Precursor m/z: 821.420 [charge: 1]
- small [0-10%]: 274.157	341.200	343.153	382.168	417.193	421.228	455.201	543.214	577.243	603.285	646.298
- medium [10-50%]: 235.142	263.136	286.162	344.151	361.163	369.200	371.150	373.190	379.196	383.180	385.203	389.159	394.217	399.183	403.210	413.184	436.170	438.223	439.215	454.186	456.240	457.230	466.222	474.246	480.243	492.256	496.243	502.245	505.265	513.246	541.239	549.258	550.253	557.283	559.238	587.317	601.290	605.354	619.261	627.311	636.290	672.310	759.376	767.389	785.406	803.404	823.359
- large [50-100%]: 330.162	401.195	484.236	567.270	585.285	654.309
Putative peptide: SEIATTSL [near certain, 99%]
Bond coverage: 5 of 7 | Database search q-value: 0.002
Assigned peaks: 330.162 (b3), 401.195 (b4), 585.285 (b6-H2O), 484.236 (b5-H2O), 474.246 (y5-H2O), 672.310 (b7-H2O), 803.404 (precursor-H2O), 502.245 (b5), 361.163 (int ATTS), 605.354 (y6), 403.210 (y4-H2O), 587.317 (y6-H2O), 383.180 (b4-H2O), 492.256 (y5), 603.285 (b6), 421.228 (y4)

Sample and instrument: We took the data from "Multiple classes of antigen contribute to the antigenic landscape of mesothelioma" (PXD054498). The biological source of the sample is Homo sapiens. Sample conditions: material: pleural effusion cells; clinical group: epithelioid malignant pleural mesothelioma; extract: HLA class I peptides (W6/32 immunoprecipitation). Was there a digestion step? No, the peptides were measured without protease treatment. The experiment used Bruker Daltonics timsTOF series as its mass spectrometer.